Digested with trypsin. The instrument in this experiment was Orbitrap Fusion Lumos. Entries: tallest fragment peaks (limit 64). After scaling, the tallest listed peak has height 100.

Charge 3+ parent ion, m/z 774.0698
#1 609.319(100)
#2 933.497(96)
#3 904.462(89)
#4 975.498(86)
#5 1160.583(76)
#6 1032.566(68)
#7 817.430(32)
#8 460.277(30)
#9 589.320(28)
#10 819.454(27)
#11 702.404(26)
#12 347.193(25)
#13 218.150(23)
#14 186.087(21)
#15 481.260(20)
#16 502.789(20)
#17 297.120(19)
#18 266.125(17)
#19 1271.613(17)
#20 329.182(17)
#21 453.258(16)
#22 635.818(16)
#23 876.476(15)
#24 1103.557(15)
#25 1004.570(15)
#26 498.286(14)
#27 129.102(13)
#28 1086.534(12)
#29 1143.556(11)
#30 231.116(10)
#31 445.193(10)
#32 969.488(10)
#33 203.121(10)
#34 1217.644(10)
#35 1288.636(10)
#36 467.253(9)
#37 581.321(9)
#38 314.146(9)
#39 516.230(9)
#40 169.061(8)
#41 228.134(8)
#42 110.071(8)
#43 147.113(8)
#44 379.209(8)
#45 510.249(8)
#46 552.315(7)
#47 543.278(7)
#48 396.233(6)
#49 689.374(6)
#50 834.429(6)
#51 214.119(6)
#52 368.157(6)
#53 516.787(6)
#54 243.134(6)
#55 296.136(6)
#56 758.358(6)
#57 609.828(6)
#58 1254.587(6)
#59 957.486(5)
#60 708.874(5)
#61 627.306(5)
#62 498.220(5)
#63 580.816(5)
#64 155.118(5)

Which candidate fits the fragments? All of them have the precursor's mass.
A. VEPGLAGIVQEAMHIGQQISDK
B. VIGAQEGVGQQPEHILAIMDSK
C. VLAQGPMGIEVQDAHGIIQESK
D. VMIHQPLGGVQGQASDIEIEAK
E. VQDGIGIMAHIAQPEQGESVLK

VMIHQPLGGVQGQASDIEIEAK, choice D. The matched b and y ions number 1 for A, 1 for B, 1 for C, 24 for D and 3 for E.

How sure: secure
Peak annotations: 110.07: imm H, 129.10: y1-H2O, 147.11: y1, 186.09: internal QG, 203.12: a2, 214.12: internal GGV, 218.15: y2, 228.13: internal VQ, 231.12: b2, 243.13: internal IE, 266.13: internal HQ, 314.15: internal QGQ, 329.18: y3-H2O, 347.19: y3, 379.21: internal IHQ, 445.19: internal SDIE, 460.28: y4, 467.25: b9^2, 481.26: b4, 510.25: internal MIHQ, 516.79: b10^2, 543.28: y10-H2O^2, 552.32: internal PLGGVQ, 580.82: b11^2, 581.32: a5, 589.32: y5, 609.32: b5, 635.82: y12-H2O^2, 702.40: y6, 708.87: b14^2, 817.43: y7, 819.45: b7, 876.48: b8, 904.46: y8, 933.50: b9, 957.49: y9-H2O, 975.50: y9, 1004.57: a10, 1032.57: b10, 1086.53: y10-NH3, 1103.56: y10, 1143.56: y11-NH3, 1160.58: y11, 1217.64: b12, 1271.61: y12-NH3, 1288.64: y12